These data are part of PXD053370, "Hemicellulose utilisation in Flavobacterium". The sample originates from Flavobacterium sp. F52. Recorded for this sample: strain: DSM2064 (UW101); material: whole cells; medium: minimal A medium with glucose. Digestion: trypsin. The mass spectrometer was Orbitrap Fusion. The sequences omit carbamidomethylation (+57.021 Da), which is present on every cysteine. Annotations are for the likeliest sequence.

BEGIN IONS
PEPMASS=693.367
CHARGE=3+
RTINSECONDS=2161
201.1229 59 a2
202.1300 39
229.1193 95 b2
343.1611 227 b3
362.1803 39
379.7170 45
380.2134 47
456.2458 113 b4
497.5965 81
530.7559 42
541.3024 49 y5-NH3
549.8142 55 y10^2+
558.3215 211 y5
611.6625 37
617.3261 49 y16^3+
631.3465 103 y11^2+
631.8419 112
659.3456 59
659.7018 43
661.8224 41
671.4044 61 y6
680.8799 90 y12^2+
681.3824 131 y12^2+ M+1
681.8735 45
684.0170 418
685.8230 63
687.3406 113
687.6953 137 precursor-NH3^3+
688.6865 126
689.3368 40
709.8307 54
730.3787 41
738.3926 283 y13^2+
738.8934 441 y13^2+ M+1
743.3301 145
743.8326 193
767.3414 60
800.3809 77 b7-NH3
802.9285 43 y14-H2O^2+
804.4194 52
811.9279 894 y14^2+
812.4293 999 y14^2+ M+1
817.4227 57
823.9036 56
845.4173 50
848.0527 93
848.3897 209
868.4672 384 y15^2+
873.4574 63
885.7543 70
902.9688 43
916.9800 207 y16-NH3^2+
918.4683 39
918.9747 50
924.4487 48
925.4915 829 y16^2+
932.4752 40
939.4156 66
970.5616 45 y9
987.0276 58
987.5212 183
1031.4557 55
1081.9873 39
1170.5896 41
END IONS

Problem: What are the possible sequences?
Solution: DINLFDVYQGNKLPEGKK
Confidence in the match: 0.99